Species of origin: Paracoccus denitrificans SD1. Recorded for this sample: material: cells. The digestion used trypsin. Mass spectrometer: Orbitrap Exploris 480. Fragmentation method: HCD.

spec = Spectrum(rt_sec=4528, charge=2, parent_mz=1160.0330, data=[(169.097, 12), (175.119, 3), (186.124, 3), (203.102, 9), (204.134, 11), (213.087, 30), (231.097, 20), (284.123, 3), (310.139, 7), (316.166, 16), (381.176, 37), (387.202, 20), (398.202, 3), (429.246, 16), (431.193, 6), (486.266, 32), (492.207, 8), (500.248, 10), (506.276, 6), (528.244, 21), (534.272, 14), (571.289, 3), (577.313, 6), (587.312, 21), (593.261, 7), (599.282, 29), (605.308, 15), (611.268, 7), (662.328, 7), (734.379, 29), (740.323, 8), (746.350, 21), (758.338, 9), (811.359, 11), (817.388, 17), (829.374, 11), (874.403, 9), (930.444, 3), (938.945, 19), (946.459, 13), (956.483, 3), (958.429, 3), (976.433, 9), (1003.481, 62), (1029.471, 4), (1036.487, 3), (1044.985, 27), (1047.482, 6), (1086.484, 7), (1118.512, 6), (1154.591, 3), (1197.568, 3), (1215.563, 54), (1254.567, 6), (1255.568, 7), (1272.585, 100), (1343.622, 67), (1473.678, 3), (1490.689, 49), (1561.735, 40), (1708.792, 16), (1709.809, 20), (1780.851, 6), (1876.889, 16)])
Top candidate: TEPDPAFAFAGPDGPDFTGPQGK 99%
Modified residues: none
Bond coverage: 16 of 22
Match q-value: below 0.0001
Protein: LPS-assembly protein LptD (lptD, A1B0G7)
Protein positions: 624-646
Neutral mass: 2318.051 Da
Peak annotations:
169.097	int PA
186.124	y2-H2O
203.102	a2
204.134	y2
213.087	b2-H2O
231.097	b2
284.123	int DPA
310.139	b3-H2O
316.166	int PAF
381.176	int PDPA
387.202	int PAFA
429.246	y4
431.193	int DPAF
486.266	y5
528.244	int PDPAF
534.272	int PAFAF
587.312	y6
593.261	b6-H2O
599.282	y12-H2O²⁺
605.308	int PAFAFA
611.268	b6
734.379	y7
740.323	b7-H2O
758.338	b7
811.359	b8-H2O
829.374	b8
930.444	y19-NH3²⁺
938.945	y19²⁺
946.459	y9
958.429	b9-H2O
976.433	b9
1003.481	y10
1029.471	b10-H2O
1036.487	y21-NH3²⁺
1044.985	y21²⁺
1047.482	b10
1086.484	b11-H2O
1118.512	y11
1197.568	y12-H2O
1215.563	y12
1254.567	y13-H2O
1255.568	y13-NH3
1272.585	y13
1343.622	y14
1473.678	y15-NH3
1490.689	y15
1561.735	y16
1708.792	y17
1709.809	y17+i
1876.889	y19